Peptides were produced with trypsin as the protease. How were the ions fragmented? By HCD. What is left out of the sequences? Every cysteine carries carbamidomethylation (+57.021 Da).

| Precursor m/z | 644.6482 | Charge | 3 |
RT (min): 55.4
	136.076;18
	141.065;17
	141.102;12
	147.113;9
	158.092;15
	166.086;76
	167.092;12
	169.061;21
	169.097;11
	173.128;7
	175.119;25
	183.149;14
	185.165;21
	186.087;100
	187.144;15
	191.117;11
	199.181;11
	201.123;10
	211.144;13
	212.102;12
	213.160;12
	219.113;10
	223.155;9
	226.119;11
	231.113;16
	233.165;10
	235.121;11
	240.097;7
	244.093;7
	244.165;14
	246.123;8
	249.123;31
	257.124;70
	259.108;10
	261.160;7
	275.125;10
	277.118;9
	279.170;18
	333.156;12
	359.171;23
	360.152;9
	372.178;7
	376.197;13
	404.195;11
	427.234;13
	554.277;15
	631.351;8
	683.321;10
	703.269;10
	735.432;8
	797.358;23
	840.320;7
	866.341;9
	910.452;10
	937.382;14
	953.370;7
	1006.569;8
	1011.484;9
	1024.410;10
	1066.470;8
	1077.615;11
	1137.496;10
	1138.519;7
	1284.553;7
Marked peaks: 166.09 y1 +F, 279.17 y2 +L, 186.09 b2 +AN, 257.12 b3 +A, 404.20 b4 +F, 261.16 y2-H2O, 169.06 b2-NH3, 240.10 b3-NH3, 158.09 a2, 376.20 a4, 333.16 internal NAF, 372.18 internal PHH, 136.08 Y immonium
Possible identities:
  ANAFLSPHHYDSEAILF, high
Formula: C90H126N22O26
Intensity explained: 38%
Bond coverage: 5 of 16
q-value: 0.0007
Neutral mass: 1930.923 Da
Order taken from the database: A1-N2, L5-I15